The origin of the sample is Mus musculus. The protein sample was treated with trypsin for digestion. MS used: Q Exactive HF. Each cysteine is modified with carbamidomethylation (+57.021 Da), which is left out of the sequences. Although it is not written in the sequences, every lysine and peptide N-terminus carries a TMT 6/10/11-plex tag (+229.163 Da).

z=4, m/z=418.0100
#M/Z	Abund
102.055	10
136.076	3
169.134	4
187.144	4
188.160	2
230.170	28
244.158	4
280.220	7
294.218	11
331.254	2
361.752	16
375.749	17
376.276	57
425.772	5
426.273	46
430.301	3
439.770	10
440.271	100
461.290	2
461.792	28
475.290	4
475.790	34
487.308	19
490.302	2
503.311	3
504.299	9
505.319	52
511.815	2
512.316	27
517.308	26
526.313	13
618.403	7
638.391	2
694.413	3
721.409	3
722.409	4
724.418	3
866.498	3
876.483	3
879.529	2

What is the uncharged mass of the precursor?
The m/z less the proton mass (1.00728), all multiplied by 4, is 1668.011 Da.

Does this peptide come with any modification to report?
No.

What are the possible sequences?
KYEATLEK
Posterior probability: 99%
Alternatives: none close

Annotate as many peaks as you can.
- y1, 376.276
- y2, 505.319
- y3, 618.403
- b1 2+, 294.218
- b2 2+, 375.749
- b3, 879.529
- b3 2+, 440.271
- b4 2+, 475.790
- b5 2+, 526.313
- y2-H2O, 487.308
- y2-H2O 2+, 244.158
- b5-H2O 2+, 517.308
- E immonium, 102.055
- Y immonium, 136.076
- tag ion, 230.170

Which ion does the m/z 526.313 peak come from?
What appears at m/z 526.313 is b5 2+, namely the first 5 residues (KYEAT), charge 2+.

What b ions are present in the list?
b1, b2, b3, b4 and b5.

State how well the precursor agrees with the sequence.
The error is +2.5 ppm, given a calculated m/z of 418.0089.